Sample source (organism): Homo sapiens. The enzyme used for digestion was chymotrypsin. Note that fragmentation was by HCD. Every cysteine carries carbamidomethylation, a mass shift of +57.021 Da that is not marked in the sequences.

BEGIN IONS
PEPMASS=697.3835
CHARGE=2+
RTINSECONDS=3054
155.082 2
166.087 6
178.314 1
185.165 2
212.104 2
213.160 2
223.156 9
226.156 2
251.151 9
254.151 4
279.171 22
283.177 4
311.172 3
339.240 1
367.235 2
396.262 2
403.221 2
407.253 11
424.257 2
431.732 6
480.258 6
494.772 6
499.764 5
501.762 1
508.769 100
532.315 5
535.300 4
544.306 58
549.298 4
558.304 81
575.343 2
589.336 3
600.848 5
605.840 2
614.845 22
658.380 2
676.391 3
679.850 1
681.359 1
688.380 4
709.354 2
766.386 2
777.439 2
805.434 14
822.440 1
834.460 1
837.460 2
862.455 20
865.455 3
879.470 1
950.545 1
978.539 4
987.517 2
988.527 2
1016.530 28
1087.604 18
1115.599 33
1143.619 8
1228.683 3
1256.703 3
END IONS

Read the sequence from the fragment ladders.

The uncharged mass of the precursor at m/z 697.3835 (2+) is 1392.752 Da.

Reading the y ions from the C-terminus, with water plus a proton (19.018) as the start:
y1 166.087: +147.069 = F
y2 279.171: +113.084 = L/I
y ion 532.315: +253.144 = a gap that could be P + R
y ion 589.336: +57.021 = G
y ion 987.517: +398.181 = an unresolved gap
y ion 1143.619: +156.102 = R
y ion 1256.703: +113.084 = L/I
Between the last y ion and the whole peptide (MH+): 137.06 = H

Starting from a proton (1.007), the b series reads from the N-terminus:
b2 251.151: +250.144 = a gap that could be H + L/I
b3 407.253: +156.102 = R
b5 575.343: +168.090 = a gap that could be A + P
b6 676.391: +101.048 = T
b7 805.434: +129.043 = E
b8 862.455: +57.021 = G
b10 1016.530: +154.075 = a gap that could be G + P
b11 1115.599: +99.069 = V
b12 1228.683: +113.084 = L/I
The gap from the last b ion to the whole peptide (MH+, less water) is 147.07, which corresponds to F

Combined: HLR<168.090>TEG<154.075>VLF. These steps give only the mass of each gap. I and L are not distinguished.

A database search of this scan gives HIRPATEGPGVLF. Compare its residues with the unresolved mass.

The gap of 168.090 is PA, calculated 168.090.
The gap of 154.075 is PG, calculated 154.074.
Total: 1392.751 Da calculated, 1392.752 Da from the precursor.

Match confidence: firm
Annotated peaks: internal GP = 155.082 | y1 = 166.087 | internal VL-CO = 185.165 | internal GPG = 212.104 | internal VL = 213.160 | a2 = 223.156 | b2 = 251.151 | internal PGV = 254.151 | y2 = 279.171 | internal GPGV = 311.172 | internal PGVL = 367.235 | b7++ = 403.221 | b3 = 407.253 | b8++ = 431.732 | b9++ = 480.258 | b10-H2O++ = 499.764 | b10++ = 508.769 | y5 = 532.315 | b11-H2O++ = 549.298 | b11++ = 558.304 | b5 = 575.343 | y6 = 589.336 | b12-H2O++ = 605.840 | b12++ = 614.845 | b6-H2O = 658.380 | b6 = 676.391 | prec-H2O++ = 688.380 | a7 = 777.439 | b7 = 805.434 | a8 = 834.460 | b8 = 862.455 | y10 = 987.517 | y10 isotope = 988.527 | b10 = 1016.530 | a11 = 1087.604 | b11 = 1115.599 | y11 = 1143.619 | b12 = 1228.683 | y12 = 1256.703